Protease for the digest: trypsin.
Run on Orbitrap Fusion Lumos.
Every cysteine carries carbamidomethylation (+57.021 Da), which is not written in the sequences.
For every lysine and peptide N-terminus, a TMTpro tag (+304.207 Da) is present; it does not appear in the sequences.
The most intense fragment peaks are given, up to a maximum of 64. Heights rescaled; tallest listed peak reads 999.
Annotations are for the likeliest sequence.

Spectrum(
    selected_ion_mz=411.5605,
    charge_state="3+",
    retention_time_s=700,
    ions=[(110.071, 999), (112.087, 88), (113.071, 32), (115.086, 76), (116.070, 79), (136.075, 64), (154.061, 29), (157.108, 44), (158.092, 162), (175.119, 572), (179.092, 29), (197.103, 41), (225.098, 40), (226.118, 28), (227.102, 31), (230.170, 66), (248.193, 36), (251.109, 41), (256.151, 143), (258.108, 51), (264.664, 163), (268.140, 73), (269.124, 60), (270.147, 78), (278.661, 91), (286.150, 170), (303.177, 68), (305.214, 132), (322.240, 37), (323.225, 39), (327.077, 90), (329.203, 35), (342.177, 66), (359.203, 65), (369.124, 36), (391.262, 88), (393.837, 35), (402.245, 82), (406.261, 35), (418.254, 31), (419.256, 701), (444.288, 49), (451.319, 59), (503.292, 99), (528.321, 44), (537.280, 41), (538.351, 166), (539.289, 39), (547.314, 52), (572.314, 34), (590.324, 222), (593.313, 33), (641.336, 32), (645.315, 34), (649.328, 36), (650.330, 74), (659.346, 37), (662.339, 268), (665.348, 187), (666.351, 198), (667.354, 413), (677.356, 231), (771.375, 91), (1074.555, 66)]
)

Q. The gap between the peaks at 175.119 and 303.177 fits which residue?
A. It works out to 128.058, which fits glutamine (Q) (residue mass 128.059).

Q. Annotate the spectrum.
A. 110.071 = immonium H, 112.087 = immonium R-NH3, 157.108 = y1-H2O, 158.092 = y1-NH3, 175.119 = y1, 197.103 = int HS-CO, 225.098 = int HS, 270.147 = b2-NH3++, 278.661 = b2++, 286.150 = y2-NH3, 303.177 = y2, 305.214 = intact tag, 391.262 = a1, 402.245 = y3, 419.256 = b1, 503.292 = y4, 528.321 = a2, 539.289 = b2-NH3, 572.314 = y5-H2O, 590.324 = y5, 659.346 = y6-H2O, 677.356 = y6

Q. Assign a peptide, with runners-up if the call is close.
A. NHSSTVQR (confidence 0.99)